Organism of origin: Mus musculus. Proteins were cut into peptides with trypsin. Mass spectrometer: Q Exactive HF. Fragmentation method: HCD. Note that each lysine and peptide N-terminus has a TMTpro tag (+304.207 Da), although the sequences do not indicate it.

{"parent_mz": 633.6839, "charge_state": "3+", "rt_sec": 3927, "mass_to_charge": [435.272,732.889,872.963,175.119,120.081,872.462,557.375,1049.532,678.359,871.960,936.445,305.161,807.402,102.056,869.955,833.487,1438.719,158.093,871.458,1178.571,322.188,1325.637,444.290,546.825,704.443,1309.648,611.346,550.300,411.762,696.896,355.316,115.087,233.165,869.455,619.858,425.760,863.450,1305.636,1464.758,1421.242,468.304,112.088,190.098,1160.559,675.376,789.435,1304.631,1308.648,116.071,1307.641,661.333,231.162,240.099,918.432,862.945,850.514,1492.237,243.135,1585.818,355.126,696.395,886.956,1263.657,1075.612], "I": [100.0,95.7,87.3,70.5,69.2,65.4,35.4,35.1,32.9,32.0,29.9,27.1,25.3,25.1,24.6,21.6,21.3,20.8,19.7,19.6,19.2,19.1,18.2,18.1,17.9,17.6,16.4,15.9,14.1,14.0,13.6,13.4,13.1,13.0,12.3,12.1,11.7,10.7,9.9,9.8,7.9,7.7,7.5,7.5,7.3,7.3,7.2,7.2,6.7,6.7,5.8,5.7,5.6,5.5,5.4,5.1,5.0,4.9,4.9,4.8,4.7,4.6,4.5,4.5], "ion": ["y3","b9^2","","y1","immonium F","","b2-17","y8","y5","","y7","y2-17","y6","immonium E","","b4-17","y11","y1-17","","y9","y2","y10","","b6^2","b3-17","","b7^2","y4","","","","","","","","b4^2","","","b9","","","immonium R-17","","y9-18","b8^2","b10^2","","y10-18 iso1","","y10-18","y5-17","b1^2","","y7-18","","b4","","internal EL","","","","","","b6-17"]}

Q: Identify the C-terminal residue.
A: That is arginine (R).

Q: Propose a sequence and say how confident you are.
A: RLFELEEQDLFR [very strong]

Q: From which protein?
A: EH domain-containing protein 2 (Ehd2, Q8BH64), residues 269 to 280.

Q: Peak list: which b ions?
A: b1, b4, b6, b7, b8, b9 and b10.